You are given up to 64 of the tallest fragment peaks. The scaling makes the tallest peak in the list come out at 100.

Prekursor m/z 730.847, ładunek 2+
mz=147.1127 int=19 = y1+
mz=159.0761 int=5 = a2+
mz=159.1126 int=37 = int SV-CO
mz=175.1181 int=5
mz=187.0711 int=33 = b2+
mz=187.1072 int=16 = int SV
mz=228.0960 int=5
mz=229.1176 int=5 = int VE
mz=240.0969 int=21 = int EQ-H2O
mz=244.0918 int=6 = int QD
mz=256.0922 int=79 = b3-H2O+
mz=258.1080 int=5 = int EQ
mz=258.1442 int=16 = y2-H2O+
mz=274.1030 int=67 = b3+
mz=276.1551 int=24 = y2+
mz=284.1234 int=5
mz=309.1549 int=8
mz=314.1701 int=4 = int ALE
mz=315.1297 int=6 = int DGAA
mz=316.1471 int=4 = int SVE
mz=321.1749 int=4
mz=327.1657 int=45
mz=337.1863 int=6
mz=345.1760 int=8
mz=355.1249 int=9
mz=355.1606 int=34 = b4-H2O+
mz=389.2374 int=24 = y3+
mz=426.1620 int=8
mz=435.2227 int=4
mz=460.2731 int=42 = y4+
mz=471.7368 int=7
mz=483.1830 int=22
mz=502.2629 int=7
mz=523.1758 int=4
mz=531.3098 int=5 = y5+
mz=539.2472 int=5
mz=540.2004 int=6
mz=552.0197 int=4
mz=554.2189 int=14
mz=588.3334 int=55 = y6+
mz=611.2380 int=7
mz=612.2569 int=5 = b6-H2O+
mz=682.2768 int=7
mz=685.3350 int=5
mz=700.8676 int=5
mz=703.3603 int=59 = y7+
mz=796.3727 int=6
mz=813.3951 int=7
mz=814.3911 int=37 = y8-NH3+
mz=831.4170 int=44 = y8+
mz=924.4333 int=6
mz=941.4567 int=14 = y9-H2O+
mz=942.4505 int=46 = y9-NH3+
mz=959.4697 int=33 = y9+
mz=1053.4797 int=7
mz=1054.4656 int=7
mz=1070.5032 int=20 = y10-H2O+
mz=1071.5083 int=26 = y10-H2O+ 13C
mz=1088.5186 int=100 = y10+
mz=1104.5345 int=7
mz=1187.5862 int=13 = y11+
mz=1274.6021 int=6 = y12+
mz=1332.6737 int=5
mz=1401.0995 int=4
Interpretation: ADSVEQQDGAALEK
Posterior probability: 0.99
Mods: none | Calculated mass: 1459.6791 Da | Matched intensity: 79% | Bonds covered: 12 of 13 | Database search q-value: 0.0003 | Measured neutral mass: 1459.679 Da

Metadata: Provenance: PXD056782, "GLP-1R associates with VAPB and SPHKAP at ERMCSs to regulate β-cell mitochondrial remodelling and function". Organism: Rattus norvegicus. Sample details: material: beta cell line (insulinoma cells); extract: anti-FLAG co-immunoprecipitate, on-bead tryptic digest. Digested with trypsin. How were the spectra acquired? On Q Exactive, using HCD.